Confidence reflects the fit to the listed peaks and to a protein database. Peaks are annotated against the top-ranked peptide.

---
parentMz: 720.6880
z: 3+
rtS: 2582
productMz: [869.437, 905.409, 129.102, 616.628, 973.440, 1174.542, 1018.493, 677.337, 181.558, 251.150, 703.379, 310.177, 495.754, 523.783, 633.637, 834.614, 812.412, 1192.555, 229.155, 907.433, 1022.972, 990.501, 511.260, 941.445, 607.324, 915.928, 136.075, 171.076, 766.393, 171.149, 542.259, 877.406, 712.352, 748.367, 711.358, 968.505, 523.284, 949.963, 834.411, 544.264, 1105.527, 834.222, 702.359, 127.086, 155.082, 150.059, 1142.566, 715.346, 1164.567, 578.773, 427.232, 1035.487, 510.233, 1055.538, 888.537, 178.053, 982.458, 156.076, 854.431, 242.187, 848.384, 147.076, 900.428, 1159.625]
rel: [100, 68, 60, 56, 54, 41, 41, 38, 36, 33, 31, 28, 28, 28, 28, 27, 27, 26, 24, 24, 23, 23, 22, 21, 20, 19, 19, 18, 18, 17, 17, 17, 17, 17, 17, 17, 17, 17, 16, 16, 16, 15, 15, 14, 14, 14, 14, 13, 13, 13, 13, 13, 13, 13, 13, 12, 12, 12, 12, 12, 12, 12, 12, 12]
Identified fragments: 136.075 -> imm Y, 147.076 -> a2, 310.177 -> y2, 544.264 -> b13-H2O++, 812.412 -> y8, 848.384 -> b10, 869.437 -> y9, 905.409 -> b11, 968.505 -> y10, 990.501 -> a12, 1018.493 -> b12, 1055.538 -> y11, 1105.527 -> b13, 1142.566 -> y12, 1164.567 -> a14, 1174.542 -> b14-H2O, 1192.555 -> b14
Interpretation: SSSSGRATGGGLSSVGGGSSTIKY 0.90
Error: -1.5 ppm
Stretches of unproven order: S1-G10, G17-I22, K23-Y24

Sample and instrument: In terms of species, the sample is from Homo sapiens. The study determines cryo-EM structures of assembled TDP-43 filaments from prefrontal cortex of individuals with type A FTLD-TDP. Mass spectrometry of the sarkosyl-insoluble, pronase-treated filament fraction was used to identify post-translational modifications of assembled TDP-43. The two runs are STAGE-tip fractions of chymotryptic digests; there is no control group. Sarkosyl-insoluble, pronase-treated TDP-43 filaments dissolved in HFIP, reduced, alkylated, chymotrypsin-digested, STAGE-tip fractionated; nanoLC C18 (HSS T3) on Orbitrap Eclipse, DDA HCD MS2. Cleaved with chymotrypsin. Run on Orbitrap Eclipse, fragmented with HCD.